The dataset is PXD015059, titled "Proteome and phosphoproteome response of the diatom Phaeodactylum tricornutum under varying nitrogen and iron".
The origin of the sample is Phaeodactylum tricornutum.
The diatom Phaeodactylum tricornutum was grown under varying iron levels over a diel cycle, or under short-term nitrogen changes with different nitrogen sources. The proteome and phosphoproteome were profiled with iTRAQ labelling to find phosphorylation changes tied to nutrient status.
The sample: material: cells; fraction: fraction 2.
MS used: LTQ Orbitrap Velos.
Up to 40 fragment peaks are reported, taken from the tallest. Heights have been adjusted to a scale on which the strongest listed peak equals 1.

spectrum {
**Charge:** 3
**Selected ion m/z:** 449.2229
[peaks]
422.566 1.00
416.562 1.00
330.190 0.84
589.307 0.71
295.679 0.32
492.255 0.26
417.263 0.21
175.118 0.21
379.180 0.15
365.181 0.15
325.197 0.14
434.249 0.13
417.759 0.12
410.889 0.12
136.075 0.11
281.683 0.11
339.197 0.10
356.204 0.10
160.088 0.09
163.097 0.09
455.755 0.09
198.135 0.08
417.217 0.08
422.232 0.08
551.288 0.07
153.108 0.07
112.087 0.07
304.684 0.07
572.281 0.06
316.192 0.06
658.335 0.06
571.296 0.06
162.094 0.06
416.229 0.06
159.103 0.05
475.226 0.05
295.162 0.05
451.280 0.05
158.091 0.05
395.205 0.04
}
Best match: (itraq8)-ERS(ph)PPGYR
Probability correct: 0.99
Modified residues: an iTRAQ 8-plex tag on the N-terminus and phosphorylation on S3; Theoretical neutral mass: 1344.6494 Da; Intensity explained: 58%; Neutral mass: 1344.647 Da
Peak identities: 175.118 is y1, 395.205 is y3, 492.255 is y4, 589.307 is y5, 295.162 is y5²⁺, 434.249 is b1, 295.679 is b2²⁺, 379.180 is b3²⁺, 158.091 is y1-NH3, 475.226 is y4-NH3, 572.281 is y5-NH3, 658.335 is y6-H3PO4, 330.190 is b3-H3PO4²⁺, 455.755 is b6-H3PO4²⁺, 416.562 is p-H3PO4³⁺, 112.087 is immonium R-NH3, 136.075 is immonium Y